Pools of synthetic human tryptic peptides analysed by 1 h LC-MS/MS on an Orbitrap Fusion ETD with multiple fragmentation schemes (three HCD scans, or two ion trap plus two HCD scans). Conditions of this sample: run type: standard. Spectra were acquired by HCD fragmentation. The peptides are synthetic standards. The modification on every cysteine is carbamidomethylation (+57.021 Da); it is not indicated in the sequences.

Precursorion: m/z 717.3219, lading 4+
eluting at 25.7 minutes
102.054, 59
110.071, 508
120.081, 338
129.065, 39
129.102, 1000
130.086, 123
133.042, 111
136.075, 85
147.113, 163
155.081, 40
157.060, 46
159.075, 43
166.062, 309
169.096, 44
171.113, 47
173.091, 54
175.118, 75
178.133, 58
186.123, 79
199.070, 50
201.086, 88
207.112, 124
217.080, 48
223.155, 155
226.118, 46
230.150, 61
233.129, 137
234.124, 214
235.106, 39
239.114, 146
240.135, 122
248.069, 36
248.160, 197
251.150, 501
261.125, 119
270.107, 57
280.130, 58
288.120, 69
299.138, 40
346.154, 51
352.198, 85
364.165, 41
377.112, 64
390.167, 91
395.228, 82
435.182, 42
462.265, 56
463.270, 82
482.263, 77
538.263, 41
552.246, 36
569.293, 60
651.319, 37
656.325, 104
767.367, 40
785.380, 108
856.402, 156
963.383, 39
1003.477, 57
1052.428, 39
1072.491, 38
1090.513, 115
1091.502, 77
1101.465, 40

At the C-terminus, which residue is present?
It is lysine (K).

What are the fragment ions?
129.10 is y(1)-H2O, 110.07 is imm. H, 251.15 is b(2), 120.08 is imm. F, 248.16 is y(2), 147.11 is y(1), 856.40 is y(8), 223.16 is a(2), 239.11 is internal HT, 233.13 is internal PY-CO, 207.11 is internal SF-CO, 130.09 is y(1)-NH3, 261.13 is internal PY, 1090.51 is y(10), 133.04 is imm. C(cam), 656.33 is y(6), 390.17 is internal PYE, 201.09 is internal AE, 352.20 is b(3), 136.08 is imm. Y, 395.23 is y(3), 186.12 is internal GK, 482.26 is y(4), 288.12 is internal TGE, 377.11 is internal ECS, 230.15 is y(2)-H2O, 569.29 is y(5), 102.05 is imm. E, 270.11 is internal TGE-H2O, 1003.48 is y(9), 173.09 is internal AE-CO, 346.15 is internal CGK, 199.07 is internal SE-H2O, 217.08 is internal SE, 159.08 is internal TG, 538.26 is b(5), 767.37 is y(7)-H2O, 235.11 is internal SF, 1052.43 is y(18)++, 1072.49 is y(10)-H2O, 248.07 is internal CS

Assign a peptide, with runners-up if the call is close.
IHTGEKPYECSECGKSFAESSSFTK
ID confidence: secure